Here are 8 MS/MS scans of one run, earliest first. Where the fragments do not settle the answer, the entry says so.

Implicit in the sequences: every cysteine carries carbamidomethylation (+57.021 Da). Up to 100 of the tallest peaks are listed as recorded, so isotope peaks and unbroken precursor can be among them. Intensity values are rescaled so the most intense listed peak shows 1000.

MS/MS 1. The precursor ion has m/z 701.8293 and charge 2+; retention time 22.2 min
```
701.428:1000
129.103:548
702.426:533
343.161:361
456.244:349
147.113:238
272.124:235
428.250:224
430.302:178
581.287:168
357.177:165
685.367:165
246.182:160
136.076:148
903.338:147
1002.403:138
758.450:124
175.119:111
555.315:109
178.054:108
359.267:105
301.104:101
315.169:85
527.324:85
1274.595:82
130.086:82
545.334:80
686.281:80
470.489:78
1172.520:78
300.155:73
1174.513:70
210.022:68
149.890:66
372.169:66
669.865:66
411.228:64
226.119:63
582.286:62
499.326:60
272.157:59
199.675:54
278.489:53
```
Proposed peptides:
- KTGLVGCSECYK isolated at M+1: 0.90
Chemical formula: C58H96N16O20S2; Backbone bonds with an ion: 5 of 11; Observed mass: 1401.644 Da (M+1 peak)
Annotated peaks: y1-H2O (129.103), y1 (147.113), imm. Y (136.076), y7 (903.338), y8 (1002.403), y1-NH3 (130.086), y5 (686.281), y10 (1172.520), b5 (499.326)

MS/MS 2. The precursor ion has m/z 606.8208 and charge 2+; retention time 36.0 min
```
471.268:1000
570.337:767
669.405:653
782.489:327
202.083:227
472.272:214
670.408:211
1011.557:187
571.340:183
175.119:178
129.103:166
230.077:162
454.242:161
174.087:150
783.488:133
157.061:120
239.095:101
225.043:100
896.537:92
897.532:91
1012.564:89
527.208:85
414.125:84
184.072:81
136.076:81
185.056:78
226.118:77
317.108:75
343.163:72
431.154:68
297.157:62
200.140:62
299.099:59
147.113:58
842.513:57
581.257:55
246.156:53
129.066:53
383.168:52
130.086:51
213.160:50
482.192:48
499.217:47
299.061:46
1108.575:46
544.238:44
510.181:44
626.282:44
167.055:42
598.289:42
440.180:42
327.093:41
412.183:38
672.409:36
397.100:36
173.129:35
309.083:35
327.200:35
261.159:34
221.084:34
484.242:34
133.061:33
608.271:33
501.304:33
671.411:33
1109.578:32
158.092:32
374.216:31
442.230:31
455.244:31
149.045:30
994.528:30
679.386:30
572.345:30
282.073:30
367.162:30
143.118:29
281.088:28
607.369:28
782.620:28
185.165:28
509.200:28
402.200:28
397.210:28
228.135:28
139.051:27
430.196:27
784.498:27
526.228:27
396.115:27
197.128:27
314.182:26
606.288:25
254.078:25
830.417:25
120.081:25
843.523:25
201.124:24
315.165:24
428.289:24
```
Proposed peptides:
- NSN[Deamidated]NLVVPQAR: 0.99
Chemical formula: C50H85N17O18; Precursor error: +1.0 ppm; Backbone bonds with an ion: 9 of 10; Observed mass: 1211.627 Da
Annotated peaks: y4 (471.268), y5 (570.337), y6 (669.405), y7 (782.489), b2 (202.083), y4 isotope (472.272), y6 isotope (670.408), y9 (1011.557), y5 isotope (571.340), y1 (175.119), internal N[Deamidated]N (230.077), y4-NH3 (454.242), a2 (174.087), y7 isotope (783.488), y8 (896.537), y9 isotope (1012.564), b5-NH3 (527.208), b4-NH3 (414.125), b2-H2O (184.072), b2-NH3 (185.056), internal PQ (226.118), b3 (317.108), internal N[Deamidated]NL (343.163), b4 (431.154), internal PQA (297.157), internal NL-CO (200.140), b3-H2O (299.099), y2 (246.156), internal LV (213.160), b5 (544.238), b6-NH3 (626.282), internal NLV (327.200), y6 2nd isotope (671.411), y1-NH3 (158.092), y3 (374.216), internal N[Deamidated]NLV (442.230), y4-NH3 isotope (455.244), y9-NH3 (994.528), y5 2nd isotope (572.345), internal LV-CO (185.165), internal NL (228.135), internal SN[Deamidated]NL (430.196), y7 2nd isotope (784.498), b5-H2O (526.228), internal VP (197.128)

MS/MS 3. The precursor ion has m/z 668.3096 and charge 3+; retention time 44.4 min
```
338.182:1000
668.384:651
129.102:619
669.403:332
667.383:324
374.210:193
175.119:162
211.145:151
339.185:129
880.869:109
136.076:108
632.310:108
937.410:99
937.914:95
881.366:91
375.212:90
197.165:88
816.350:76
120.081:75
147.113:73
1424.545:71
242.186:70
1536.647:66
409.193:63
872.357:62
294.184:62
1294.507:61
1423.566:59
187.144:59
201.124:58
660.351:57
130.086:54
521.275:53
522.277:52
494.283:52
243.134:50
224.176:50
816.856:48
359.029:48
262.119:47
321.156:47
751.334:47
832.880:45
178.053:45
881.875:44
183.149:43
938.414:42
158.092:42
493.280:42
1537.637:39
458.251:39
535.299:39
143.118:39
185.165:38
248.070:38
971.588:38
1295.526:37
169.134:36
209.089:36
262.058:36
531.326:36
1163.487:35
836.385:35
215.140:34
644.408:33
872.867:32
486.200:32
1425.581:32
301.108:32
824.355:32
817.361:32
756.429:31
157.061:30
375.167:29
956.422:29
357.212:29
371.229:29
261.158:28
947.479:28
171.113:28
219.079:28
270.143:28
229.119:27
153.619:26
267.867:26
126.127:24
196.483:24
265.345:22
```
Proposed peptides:
- KLEMGNNNESFREDYR isolated at M+1: 0.90
Chemical formula: C83H128N26O30S; Backbone bonds with an ion: 5 of 15; Observed mass: 2001.907 Da (M+1 peak)
Annotated peaks: y2 (338.182), y1 (175.119), y2 isotope (339.185), y14 2+ (880.869), imm. Y (136.076), y15 2+ (937.410), y15 2+ isotope (937.914), y14 2+ isotope (881.366), y13 2+ (816.350), imm. F (120.081), b2 (242.186), y14-NH3 2+ (872.357), b2-H2O (224.176), y13 2+ isotope (816.856), y2-NH3 (321.156), y14 2+ 2nd isotope (881.875), y15 2+ 2nd isotope (938.414), y1-NH3 (158.092), b14-NH3 2+ (824.355), y13 2+ 2nd isotope (817.361), b3 (371.229)

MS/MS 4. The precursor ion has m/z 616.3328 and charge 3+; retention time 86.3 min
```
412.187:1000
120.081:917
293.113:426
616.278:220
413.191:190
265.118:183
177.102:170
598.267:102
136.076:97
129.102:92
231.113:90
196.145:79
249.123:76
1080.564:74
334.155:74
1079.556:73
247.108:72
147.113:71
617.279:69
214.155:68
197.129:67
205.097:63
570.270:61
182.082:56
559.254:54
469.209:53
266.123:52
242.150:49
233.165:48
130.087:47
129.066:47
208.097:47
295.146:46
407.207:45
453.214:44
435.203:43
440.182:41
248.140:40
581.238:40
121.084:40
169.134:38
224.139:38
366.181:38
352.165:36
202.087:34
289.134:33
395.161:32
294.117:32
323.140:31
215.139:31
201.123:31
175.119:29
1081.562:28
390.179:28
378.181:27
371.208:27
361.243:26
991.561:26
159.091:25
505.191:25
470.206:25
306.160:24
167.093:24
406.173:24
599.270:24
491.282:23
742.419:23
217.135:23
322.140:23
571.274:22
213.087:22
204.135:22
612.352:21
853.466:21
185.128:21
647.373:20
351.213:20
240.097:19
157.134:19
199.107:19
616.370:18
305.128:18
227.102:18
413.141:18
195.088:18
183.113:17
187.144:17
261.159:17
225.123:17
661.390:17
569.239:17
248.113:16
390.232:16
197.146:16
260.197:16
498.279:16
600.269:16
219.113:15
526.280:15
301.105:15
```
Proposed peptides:
- QIFIAGHPEYDTLTLK isolated at M+1: 0.75
Observed mass: 1845.977 Da (M+1 peak)
Annotated peaks: imm. F (120.081), imm. Y (136.076), y1-H2O (129.102), y9 isotope (1080.564), y9 (1079.556), y1 (147.113), a2 (214.155), internal AGH (266.123), b2 (242.150), y1-NH3 (130.087), imm. F isotope (121.084), b2-H2O (224.139), y9 2nd isotope (1081.562), b3-H2O (371.208), y3 (361.243), internal PEYD (505.191), b6-H2O (612.352), y7 (853.466), b2-NH3 (225.123), y2 (260.197)

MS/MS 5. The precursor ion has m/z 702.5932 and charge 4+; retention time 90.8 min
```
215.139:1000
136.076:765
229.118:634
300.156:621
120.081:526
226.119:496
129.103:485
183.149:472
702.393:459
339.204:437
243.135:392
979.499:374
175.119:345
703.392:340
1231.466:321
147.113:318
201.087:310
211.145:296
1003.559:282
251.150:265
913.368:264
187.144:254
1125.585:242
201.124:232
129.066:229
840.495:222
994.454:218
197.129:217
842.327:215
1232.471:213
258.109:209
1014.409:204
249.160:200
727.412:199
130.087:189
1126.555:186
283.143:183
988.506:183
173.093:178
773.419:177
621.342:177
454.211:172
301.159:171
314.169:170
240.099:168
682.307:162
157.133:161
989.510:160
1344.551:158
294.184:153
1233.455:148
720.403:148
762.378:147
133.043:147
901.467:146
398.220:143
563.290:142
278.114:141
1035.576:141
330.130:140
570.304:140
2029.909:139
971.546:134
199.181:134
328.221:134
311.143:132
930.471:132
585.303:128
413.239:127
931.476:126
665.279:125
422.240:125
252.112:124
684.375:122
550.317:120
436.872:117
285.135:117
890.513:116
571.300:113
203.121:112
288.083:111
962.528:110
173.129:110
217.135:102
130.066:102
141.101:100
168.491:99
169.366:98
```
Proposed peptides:
- IEAEIFHIGNKPIIGCTACNNCFK isolated at M+1: 0.85
Chemical formula: C122H192N34O36S3; Backbone bonds with an ion: 11 of 23; Observed mass: 2806.344 Da (M+1 peak)
Annotated peaks: a2 (215.139), imm. F (120.081), y1-H2O (129.103), b2 (243.135), y10 (1231.466), y1 (147.113), y7 (913.368), y6 (842.327), y10 isotope (1232.471), y8 (1014.409), y1-NH3 (130.087), y3 (454.211), b3 (314.169), y5 (682.307), y11 (1344.551), y2 (294.184), imm. C(cam) (133.043), internal IFH (398.220), internal EAE (330.130), y5-NH3 (665.279)

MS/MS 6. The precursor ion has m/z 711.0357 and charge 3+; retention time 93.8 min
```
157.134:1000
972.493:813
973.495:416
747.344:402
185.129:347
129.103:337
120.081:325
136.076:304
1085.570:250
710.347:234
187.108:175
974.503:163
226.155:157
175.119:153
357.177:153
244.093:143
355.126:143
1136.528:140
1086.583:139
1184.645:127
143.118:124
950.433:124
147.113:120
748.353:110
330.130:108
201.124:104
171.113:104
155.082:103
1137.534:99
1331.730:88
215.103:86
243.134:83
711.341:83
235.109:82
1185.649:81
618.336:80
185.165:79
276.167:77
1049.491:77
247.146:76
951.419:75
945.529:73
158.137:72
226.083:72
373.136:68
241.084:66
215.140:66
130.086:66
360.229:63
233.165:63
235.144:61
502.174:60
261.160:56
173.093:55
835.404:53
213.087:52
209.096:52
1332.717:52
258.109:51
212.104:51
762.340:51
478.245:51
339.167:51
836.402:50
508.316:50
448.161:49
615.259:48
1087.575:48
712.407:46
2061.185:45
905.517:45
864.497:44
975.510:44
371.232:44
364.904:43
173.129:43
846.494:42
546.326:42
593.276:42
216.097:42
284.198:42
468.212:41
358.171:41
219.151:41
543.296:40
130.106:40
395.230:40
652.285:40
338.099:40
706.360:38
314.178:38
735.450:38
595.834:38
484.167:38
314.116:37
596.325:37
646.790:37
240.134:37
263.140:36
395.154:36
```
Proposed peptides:
- AIEENELFVIPKPMSQER isolated at M+1: 0.90
Chemical formula: C94H152N24O30S; Backbone bonds with an ion: 7 of 17; Observed mass: 2130.085 Da (M+1 peak)
Annotated peaks: a2 (157.134), y8 (972.493), y8 isotope (973.495), y6 (747.344), b2 (185.129), imm. F (120.081), y9 (1085.570), y8 2nd isotope (974.503), y1 (175.119), internal NEL (357.177), internal EEN-H2O (355.126), y9 isotope (1086.583), y10 (1184.645), y6 isotope (748.353), y11 (1331.730), y10 isotope (1185.649), a2 isotope (158.137), internal EEN (373.136), internal LFV (360.229), y8-NH3 2+ (478.245), internal NEL-H2O (339.167), y8 3rd isotope (975.510), y9 2+ (543.296)

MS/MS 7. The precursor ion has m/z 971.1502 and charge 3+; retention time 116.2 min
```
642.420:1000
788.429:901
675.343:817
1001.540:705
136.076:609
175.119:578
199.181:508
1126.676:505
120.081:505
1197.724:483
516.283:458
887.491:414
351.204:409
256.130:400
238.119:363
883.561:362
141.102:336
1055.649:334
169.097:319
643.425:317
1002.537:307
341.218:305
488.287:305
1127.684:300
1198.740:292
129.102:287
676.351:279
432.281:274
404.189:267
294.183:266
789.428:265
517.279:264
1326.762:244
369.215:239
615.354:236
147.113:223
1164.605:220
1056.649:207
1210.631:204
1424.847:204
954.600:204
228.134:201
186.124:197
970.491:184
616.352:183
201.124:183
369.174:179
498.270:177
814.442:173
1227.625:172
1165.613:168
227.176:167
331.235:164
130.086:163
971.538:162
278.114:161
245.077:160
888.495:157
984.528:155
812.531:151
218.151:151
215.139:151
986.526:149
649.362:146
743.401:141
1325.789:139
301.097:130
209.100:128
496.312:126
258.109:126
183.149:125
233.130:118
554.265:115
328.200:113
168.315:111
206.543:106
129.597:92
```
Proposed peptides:
- LIGDYLHQSSIFDEQYNVISAINDR isolated at M+1: 0.90
Chemical formula: C129H196N34O43; Backbone bonds with an ion: 10 of 24; Observed mass: 2910.429 Da (M+1 peak)
Annotated peaks: y7 (788.429), y6 (675.343), y9 (1001.540), imm. Y (136.076), y1 (175.119), a2 (199.181), imm. F (120.081), y8 (887.491), y9 isotope (1002.537), y6 isotope (676.351), y3 (404.189), y7 isotope (789.428), y4 (517.279), y10 (1164.605), b11 (1227.625), y10 isotope (1165.613), b2 (227.176), y8 isotope (888.495)

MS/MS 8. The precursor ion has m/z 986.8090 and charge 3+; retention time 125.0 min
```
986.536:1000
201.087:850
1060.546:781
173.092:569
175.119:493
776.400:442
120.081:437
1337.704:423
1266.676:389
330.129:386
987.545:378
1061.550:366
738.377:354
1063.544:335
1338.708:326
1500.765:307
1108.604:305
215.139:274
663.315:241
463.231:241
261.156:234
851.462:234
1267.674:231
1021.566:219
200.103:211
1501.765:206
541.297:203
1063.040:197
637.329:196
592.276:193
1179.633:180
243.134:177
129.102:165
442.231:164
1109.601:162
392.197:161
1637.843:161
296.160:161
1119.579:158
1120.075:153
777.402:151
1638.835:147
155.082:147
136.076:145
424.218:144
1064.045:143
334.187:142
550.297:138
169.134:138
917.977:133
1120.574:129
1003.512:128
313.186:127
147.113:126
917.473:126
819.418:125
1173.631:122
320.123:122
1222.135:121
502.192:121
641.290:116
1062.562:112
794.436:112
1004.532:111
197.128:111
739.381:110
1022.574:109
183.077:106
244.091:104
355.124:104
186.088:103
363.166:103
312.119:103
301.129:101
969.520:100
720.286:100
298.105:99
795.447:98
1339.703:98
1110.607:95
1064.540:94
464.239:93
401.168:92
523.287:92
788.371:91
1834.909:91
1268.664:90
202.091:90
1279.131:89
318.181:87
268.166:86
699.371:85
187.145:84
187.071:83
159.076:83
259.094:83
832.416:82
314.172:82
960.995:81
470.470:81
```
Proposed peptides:
- AEEADGFIFGSPVHYASASGLITSFLDR isolated at M+1: 0.90
Chemical formula: C134H197N33O43; Backbone bonds with an ion: 19 of 27; Observed mass: 2957.405 Da (M+1 peak)
Annotated peaks: b2 (201.087), a2 (173.092), y1 (175.119), imm. F (120.081), y13 (1337.704), y12 (1266.676), b3 (330.129), y6 (738.377), y20 2+ isotope (1063.544), y13 isotope (1338.708), y14 (1500.765), y10 (1108.604), internal IT (215.139), y7 (851.462), y12 isotope (1267.674), y9 (1021.566), y14 isotope (1501.765), y20 2+ (1063.040), y5 (637.329), y11 (1179.633), y10 isotope (1109.601), y15 (1637.843), y21 2+ (1119.579), y21 2+ isotope (1120.075), y15 isotope (1638.835), imm. Y (136.076), y20 2+ 2nd isotope (1064.045), internal PVH (334.187), y4 (550.297), internal PV-CO (169.134), y17 2+ isotope (917.977), y21 2+ 2nd isotope (1120.574), y17 2+ (917.473), y15 2+ (819.418), internal DGF (320.123), y9-NH3 (1004.532), internal PV (197.128), y6 isotope (739.381), y9 isotope (1022.574), b2-H2O (183.077), internal ADG (244.091), b3-H2O (312.119), internal HY (301.129), b7 (720.286), y13 2nd isotope (1339.703), y10 2nd isotope (1110.607), y20 2+ 3rd isotope (1064.540), b4 (401.168), b2 isotope (202.091), y24 2+ (1279.131), internal GFI (318.181), internal IT-CO (187.145), internal AD (187.071), internal AS (159.076), internal EE (259.094), y18 2+ (960.995)

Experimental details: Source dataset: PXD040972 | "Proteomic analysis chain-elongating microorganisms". A chain-elongating enrichment culture dominated by Clostridium kluyveri was grown in batch bioreactors with ethanol as the only substrate (or with added acetate or butyrate) to test whether the catabolic stoichiometry shifts, for example to direct ethanol-to-hexanoate conversion. Whole-cell shotgun proteomics compared biomass from the inoculum with samples taken at the start of later metabolic phases of the ethanol-only batch, each injected in technical replicate. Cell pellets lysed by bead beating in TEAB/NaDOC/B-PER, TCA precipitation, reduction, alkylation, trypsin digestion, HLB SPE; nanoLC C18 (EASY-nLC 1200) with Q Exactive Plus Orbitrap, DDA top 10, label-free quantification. Experimental condition: organism: Clostridium kluyveri-dominated enrichment culture; material: cell pellet; medium: mineral medium. Proteolysis was carried out with trypsin. The data were collected using HCD fragmentation.